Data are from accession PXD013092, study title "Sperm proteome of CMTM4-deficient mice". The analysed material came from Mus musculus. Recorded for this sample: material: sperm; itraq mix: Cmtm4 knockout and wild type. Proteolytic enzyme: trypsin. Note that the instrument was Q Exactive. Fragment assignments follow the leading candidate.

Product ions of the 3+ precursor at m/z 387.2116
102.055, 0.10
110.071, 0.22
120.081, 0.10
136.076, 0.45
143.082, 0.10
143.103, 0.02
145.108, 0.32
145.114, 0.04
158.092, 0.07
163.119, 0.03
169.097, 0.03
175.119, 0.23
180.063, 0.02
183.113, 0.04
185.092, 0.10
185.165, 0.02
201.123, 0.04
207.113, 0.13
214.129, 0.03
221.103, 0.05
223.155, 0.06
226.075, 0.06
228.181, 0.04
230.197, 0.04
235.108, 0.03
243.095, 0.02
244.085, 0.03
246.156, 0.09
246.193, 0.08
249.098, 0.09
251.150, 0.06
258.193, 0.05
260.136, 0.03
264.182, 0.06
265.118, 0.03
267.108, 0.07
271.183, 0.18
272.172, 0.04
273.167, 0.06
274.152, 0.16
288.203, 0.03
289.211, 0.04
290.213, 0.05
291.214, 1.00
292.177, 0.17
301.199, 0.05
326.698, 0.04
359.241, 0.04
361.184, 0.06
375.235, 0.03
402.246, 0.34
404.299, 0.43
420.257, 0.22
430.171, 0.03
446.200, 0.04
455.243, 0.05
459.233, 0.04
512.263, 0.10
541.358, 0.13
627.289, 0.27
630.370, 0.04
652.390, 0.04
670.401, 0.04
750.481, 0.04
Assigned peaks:
y(1) +K[+144.1021]: 291.214
y(2) +E: 420.257
b(1) +[+144.1021]-F: 292.177
b(2) +Y: 455.243
b(3) +G: 512.263
b(4) +D: 627.289
y(2)-H2O: 402.246
a(1): 264.182
immonium E: 102.055
immonium F: 120.081
immonium Y: 136.076
whole tag: 145.108
Possible sequences: {"[+144.1021]-FYGDLEK[+144.1021]": "80%", "[+42.0106]-AAAAYEHLK[+144.1021]": "10%"}